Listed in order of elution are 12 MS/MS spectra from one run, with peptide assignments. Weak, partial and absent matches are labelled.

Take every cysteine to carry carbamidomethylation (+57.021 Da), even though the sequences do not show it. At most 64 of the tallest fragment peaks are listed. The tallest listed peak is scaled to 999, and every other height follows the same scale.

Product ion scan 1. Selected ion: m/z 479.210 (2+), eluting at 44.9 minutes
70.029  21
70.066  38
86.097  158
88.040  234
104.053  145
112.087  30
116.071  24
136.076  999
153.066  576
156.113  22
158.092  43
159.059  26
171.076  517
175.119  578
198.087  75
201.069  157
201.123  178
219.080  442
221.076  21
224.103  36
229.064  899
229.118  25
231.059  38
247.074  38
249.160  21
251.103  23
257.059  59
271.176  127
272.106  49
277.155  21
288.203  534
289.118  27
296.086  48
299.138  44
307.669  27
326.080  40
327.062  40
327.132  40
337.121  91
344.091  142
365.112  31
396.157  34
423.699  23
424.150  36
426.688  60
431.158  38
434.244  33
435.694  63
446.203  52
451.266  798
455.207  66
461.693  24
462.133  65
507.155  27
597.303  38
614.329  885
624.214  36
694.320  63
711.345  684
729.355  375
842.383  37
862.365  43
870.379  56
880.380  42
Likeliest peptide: DMD(-h2o)YYLR
Reliability: 0.80
Other contenders: D(-h2o)MDYYLR (confidence 0.10)
The site of the modification is ambiguous.
Ions assigned for the first candidate: imm. L/I 86.10; a1 88.04; imm. M 104.05; imm. R-NH3 112.09; imm. Y 136.08; y1-NH3 158.09; y1 175.12; a2 219.08; b2-H2O 229.06; b2 247.07; YL-CO internal 249.16; y2-NH3 271.18; YL internal 277.16; y2 288.20; YY-CO internal 299.14; y4^2 307.67; b3-H2O 326.08; YY internal 327.13; b3 344.09; D(-h2o)YY internal 424.15; y3-NH3 434.24; y3 451.27; b4 507.16; y4-NH3 597.30; y4 614.33; y5-NH3 694.32; y5 711.35; y6 842.38

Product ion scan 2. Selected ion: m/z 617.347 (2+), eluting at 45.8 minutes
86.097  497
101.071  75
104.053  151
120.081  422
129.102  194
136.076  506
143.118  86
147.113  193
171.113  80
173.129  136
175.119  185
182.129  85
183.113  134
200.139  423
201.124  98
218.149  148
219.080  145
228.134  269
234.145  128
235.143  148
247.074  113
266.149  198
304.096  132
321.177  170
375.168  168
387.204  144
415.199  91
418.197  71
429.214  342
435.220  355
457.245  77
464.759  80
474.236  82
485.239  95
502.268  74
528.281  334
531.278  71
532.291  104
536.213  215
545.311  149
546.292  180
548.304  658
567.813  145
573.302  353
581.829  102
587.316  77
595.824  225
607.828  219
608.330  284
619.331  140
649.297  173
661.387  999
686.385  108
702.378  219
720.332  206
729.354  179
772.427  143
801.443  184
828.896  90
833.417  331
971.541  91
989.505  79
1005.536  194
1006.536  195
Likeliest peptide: AKYVE(-h2o)IINSSK
Reliability: 0.90
Other contenders: none close
Modified residues: dehydration on E5
Chemical formula: C56H92N14O17
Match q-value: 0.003
Protein's organism: Synechocystis sp.
Ions assigned: imm. L/I 86.10; y1-H2O 129.10; imm. Y 136.08; y1 147.11; b2-H2O 182.13; b2-NH3 183.11; b2 200.14; IN internal 228.13; y2 234.15; y3 321.18; y4-NH3 418.20; y4 435.22; KYVE(-h2o) internal 502.27; y5-NH3 531.28; a5 545.31; y5 548.30; b5 573.30; y10^2 581.83; y6 661.39; b6 686.39

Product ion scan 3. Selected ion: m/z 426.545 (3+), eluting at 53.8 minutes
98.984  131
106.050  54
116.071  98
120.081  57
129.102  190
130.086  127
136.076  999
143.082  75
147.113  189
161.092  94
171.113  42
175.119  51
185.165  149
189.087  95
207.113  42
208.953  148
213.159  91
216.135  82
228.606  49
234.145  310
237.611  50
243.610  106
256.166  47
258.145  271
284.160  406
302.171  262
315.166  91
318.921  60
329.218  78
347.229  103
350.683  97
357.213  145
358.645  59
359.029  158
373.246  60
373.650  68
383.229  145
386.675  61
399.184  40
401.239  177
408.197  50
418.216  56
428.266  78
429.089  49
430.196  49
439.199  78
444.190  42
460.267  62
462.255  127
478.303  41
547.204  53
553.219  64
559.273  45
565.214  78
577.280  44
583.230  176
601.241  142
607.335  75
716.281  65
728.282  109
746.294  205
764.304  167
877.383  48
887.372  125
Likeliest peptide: STLVIYDDLSK + an aluminium ion in place of three protons (+23.958 Da) (site open)
Reliability: 0.90
Other contenders: none close
Protein's organism: Synechocystis sp.
Ions assigned: y1-H2O 129.10; y1-NH3 130.09; imm. Y 136.08; y1 147.11; a2 161.09; LV-CO internal 185.17; b2 189.09; LV internal 213.16; y2-H2O 216.14; y2 234.15; y4^2 243.61; b3-H2O 284.16; b3 302.17; y3-H2O 329.22; y3 347.23; a4 373.25; y6-H2O^2 373.65; b4-H2O 383.23; b4 401.24; y7-H2O^2 430.20; y7^2 439.20; y5-H2O 583.23; y5 601.24; y6-H2O 746.29; y6 764.30; y7 877.38

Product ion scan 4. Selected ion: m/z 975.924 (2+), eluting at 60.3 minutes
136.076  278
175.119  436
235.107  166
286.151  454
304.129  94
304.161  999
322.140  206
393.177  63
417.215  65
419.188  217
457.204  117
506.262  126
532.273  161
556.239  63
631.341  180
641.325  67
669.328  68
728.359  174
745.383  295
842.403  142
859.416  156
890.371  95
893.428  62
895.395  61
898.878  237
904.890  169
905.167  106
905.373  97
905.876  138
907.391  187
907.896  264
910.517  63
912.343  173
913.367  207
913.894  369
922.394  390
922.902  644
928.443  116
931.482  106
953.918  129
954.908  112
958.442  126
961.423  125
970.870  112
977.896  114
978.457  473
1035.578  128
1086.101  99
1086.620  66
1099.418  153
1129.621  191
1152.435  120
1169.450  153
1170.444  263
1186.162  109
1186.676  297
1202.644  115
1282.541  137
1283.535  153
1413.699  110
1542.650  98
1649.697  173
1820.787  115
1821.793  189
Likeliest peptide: YASYALIAADNNVLDER, carrying an iron(III) ion in place of three protons (+52.911 Da) at an undetermined site
Reliability: 0.90
Other contenders: none close
Protein's organism: Synechocystis sp.
Ions assigned: imm. Y 136.08; y1 175.12; b2 235.11; y2-H2O 286.15; b3-H2O 304.13; y2 304.16; b3 322.14; ASYA internal 393.18; y3 419.19; y4 532.27; b5 556.24; y5 631.34; a6 641.33; b6 669.33; y6-NH3 728.36; y6 745.38; y7-NH3 842.40; y7 859.42; y10 1169.45

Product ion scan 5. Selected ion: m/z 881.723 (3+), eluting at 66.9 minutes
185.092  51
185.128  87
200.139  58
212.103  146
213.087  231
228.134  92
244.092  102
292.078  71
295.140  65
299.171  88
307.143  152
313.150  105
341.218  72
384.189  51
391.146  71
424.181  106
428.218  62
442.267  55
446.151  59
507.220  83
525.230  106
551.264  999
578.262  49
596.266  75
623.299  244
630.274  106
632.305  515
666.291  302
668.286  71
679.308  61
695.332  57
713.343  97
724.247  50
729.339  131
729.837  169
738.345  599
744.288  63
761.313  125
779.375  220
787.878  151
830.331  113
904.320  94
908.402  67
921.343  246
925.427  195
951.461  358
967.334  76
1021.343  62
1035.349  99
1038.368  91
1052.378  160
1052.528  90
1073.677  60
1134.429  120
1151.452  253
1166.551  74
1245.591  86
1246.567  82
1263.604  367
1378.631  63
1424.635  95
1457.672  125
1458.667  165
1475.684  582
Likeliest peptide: AINESDMCM(ox)VPDPNTATIDPFCK as its M+1 isotope
Reliability: 0.90
Other contenders: none close
Modified residues: oxidation on M9
Chemical formula: C109H172N28O40S4
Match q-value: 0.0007
Protein's organism: Synechocystis sp.
Ions assigned: PD-CO internal 185.09; b2 185.13; IN-CO internal 200.14; PN internal 212.10; PD internal 213.09; IN internal 228.13; NE internal 244.09; MC internal 292.08; PNT-H2O internal 295.14; b3 299.17; y2 307.14; PNT internal 313.15; PNTA internal 384.19; PDPN internal 424.18; b4 428.22; NESD internal 446.15; PDPNT internal 525.23; y4 551.26; PDPNTA internal 596.27; y11-H2O^2 623.30; b6 630.27; y11^2 632.31; y5 666.29; y13-H2O^2 729.34; y13-NH3^2 729.84; y13^2 738.35; b7-NH3 744.29; b7 761.31; y6 779.38; y14^2 787.88; b8-NH3 904.32; b8 921.34; y8 951.46; y10 1166.55; y11-H2O 1245.59; y11-NH3 1246.57; y11 1263.60; y12 1378.63; y13-H2O 1457.67; y13-NH3 1458.67; y13 1475.68

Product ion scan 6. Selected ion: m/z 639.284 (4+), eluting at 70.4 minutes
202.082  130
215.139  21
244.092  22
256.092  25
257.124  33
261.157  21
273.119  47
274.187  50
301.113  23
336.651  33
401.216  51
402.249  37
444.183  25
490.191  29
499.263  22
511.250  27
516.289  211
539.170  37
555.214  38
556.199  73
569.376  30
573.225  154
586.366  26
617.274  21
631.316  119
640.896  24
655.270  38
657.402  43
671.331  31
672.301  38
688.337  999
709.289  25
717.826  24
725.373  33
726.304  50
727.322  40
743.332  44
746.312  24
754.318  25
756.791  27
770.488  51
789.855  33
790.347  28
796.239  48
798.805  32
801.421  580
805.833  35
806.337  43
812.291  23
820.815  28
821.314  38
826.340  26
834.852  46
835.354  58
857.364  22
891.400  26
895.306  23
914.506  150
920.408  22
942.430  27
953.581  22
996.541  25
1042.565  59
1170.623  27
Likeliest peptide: NSAGNEVAVTCEVQQLLGDNQVR, carrying an iron(III) ion in place of three protons (+52.911 Da) at an undetermined site
Reliability: 0.90
Other contenders: none close
Protein's organism: Synechocystis sp.
Ions assigned: b2 202.08; NE internal 244.09; b3-NH3 256.09; QQ internal 257.12; b3 273.12; y2 274.19; GNE internal 301.11; y7^2 401.22; y3 402.25; b5 444.18; y4-NH3 499.26; y4 516.29; b6-H2O 555.21; b6-NH3 556.20; b6 573.23; y5 631.32; b7-NH3 655.27; b7 672.30; y6 688.34; b8-NH3 726.30; b8 743.33; y7 801.42; y13^2 806.34; y8 914.51; y9 1042.57; y10 1170.62

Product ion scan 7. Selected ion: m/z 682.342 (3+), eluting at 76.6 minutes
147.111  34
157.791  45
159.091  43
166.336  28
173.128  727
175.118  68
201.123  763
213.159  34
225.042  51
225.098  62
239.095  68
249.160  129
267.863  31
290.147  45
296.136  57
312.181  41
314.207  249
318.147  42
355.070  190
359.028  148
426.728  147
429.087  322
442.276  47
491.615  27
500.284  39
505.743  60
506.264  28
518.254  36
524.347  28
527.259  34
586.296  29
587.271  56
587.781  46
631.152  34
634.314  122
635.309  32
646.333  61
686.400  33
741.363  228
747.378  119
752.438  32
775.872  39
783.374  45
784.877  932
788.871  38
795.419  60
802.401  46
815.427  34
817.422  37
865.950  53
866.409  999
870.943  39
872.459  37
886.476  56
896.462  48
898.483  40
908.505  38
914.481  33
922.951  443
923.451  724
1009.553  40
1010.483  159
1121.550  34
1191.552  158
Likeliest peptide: no confident match

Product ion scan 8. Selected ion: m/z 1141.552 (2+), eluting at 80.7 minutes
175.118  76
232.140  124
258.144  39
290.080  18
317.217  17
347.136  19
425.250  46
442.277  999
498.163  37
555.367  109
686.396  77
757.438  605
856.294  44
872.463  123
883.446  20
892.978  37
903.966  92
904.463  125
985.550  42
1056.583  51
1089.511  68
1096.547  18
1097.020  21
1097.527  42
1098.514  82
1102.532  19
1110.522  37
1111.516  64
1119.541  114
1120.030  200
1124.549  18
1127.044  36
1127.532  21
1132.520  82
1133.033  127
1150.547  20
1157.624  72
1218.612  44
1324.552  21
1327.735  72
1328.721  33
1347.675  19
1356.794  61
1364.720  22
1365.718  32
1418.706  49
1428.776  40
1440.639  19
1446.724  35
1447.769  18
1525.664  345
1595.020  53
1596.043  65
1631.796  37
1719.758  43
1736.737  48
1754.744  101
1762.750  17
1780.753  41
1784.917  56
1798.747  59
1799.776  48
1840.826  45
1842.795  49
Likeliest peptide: SVCEPMQTGITAIDAMIPIGR and a sodium ion in place of a proton (+21.982 Da), position not fixed by the fragments
Reliability: 0.90
Other contenders: none close
Protein's organism: Synechocystis sp.
Ions assigned: y1 175.12; y2 232.14; b3 347.14; y4-NH3 425.25; y4 442.28; b4 498.16; y5 555.37; y6 686.40; y7 757.44; y8 872.46; y17^2 892.98; y9 985.55; y10 1056.58; y20-NH3^2 1089.51; precursor-NH3^2 1133.03; y11 1157.62; y13 1327.74; y14 1428.78; b14 1525.66; y17 1784.92; b17 1840.83

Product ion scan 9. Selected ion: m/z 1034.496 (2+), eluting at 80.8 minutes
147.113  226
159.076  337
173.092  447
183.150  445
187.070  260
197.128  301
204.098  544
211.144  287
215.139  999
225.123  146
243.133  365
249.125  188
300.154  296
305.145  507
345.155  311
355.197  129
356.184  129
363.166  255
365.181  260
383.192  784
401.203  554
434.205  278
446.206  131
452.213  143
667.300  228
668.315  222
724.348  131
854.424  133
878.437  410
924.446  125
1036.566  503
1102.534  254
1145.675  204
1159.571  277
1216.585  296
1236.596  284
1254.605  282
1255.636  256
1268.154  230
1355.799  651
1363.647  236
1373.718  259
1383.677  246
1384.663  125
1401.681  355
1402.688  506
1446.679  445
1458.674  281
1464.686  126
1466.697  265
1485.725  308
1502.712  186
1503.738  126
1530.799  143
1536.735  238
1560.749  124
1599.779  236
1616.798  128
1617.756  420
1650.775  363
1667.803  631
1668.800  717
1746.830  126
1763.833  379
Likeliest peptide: EIGTPIIMHDFFTGGFTAN
Reliability: 0.99
Other contenders: none close
Modified residues: none
Chemical formula: C95H138N22O28S
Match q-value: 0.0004
Protein's organism: Synechocystis sp.
Ions assigned: GT internal 159.08; TA internal 173.09; PI-CO internal 183.15; y2-NH3 187.07; y2 204.10; PI internal 211.14; a2 215.14; b2-H2O 225.12; b2 243.13; FT internal 249.13; b3 300.15; y3 305.15; FTGG internal 363.17; b4-H2O 383.19; b4 401.20; y4-H2O 434.21; y4 452.21; y7 667.30; b11-H2O 1236.60; b11 1254.61; b12-H2O 1383.68; b12 1401.68; b12 M+1 1402.69; b13 1502.71; b15 1616.80; y15-NH3 1650.78; y15 1667.80; y15 M+1 1668.80; b16 1763.83

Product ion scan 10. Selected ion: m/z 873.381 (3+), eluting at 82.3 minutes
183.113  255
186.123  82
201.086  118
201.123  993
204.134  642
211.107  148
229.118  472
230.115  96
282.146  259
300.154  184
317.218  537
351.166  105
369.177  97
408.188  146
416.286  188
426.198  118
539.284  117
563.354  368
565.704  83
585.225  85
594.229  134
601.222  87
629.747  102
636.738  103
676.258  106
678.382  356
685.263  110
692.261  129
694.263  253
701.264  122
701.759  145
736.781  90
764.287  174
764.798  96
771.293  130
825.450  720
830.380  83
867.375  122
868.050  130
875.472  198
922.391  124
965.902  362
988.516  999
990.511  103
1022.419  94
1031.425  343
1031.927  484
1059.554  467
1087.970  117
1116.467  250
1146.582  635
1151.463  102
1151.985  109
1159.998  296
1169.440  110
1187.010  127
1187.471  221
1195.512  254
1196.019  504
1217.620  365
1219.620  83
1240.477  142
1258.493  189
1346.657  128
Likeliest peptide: EVASGLMSSDDAAEASAYFDFVIGK plus a calcium ion in place of two protons (+37.947 Da), site not determined
Reliability: 0.90
Other contenders: none close
Protein's organism: Synechocystis sp.
Ions assigned: y2-H2O 186.12; AE internal 201.09; a2 201.12; y2 204.13; b2-H2O 211.11; b2 229.12; ASA internal 230.12; b3-H2O 282.15; b3 300.15; y3 317.22; b4-H2O 369.18; y4 416.29; b5-H2O 426.20; b6-H2O 539.28; y5 563.35; y6 678.38; y7 825.45; precursor-H2O^3 867.38; y17^2 922.39; y18^2 965.90; y8 988.52; y19-H2O^2 1022.42; y19^2 1031.43; y19^2 M+1 1031.93; y9 1059.55; y20^2 1087.97; y21^2 1116.47; y10 1146.58; y22^2 1160.00; y23^2 1195.51; y23^2 M+1 1196.02; y11 1217.62; y12 1346.66

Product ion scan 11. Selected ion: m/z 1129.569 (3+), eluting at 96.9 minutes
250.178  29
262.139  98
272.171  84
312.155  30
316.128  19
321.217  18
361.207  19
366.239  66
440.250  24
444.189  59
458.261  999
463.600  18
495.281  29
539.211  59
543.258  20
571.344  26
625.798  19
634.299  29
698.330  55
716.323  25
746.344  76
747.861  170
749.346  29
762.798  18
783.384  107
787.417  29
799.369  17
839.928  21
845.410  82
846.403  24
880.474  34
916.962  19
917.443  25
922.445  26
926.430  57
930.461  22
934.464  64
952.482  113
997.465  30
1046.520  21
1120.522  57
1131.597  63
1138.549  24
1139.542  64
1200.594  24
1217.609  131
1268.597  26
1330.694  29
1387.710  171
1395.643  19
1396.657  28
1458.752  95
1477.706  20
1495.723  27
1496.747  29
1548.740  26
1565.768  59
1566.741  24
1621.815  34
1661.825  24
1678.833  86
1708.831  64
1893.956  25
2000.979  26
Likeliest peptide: QPENSPLSVWEQVAISYAGLN(-nh3)GYIDTIPVDK
Reliability: 0.70
Other contenders: none close
Ions assigned: y2 262.14; PVD internal 312.16; WE internal 316.13; y3 361.21; y4-H2O 440.25; WEQ internal 444.19; y4 458.26; b5-NH3 539.21; VWEQ internal 543.26; y5 571.34; b7-NH3 749.35; y7 787.42; y16-NH3^2 846.40; b9-H2O 934.46; b9 952.48; y9-NH3 1046.52; b10-H2O 1120.52; b10 1138.55; y11-NH3 1200.59; y11 1217.61; y12 1330.69; y13 1387.71; b12 1395.64; b12 M+1 1396.66; y14 1458.75; b13-NH3 1477.71; b14-NH3 1548.74; b14 1565.77; y15 1621.82; b15-NH3 1661.83; b15 1678.83; y16 1708.83

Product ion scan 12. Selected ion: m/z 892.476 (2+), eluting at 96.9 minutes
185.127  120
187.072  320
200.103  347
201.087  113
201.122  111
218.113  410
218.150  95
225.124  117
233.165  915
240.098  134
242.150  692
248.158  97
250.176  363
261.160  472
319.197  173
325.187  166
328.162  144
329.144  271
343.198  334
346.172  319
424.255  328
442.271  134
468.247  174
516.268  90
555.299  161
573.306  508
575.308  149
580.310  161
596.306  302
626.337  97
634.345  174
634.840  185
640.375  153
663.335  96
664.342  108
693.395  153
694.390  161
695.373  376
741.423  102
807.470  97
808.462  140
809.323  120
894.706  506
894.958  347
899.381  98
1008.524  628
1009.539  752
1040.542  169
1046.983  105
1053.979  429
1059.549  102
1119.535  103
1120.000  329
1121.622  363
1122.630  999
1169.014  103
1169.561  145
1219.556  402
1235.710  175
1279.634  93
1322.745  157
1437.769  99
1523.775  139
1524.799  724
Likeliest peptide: FLSDSLLDSLLNFATK
Reliability: 0.85
Other contenders: none close
Modified residues: none
Chemical formula: C82H130N18O26
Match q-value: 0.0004
Protein's organism: Synechocystis sp.
Ions assigned: a2 233.17; y2 248.16; b2 261.16; y3 319.20; y5 580.31; b6 663.34; y6 693.40; y9 1008.52; y10 1121.62; y14 1523.78

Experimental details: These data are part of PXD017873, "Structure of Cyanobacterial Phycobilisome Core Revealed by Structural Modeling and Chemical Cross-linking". Sample source (organism): Synechocystis sp. PCC 6803 substr. GT-S. Conditions of this sample: treatment: BS3 chemical cross-linking. The proteins underwent trypsin digestion. Spectra from Q Exactive HF.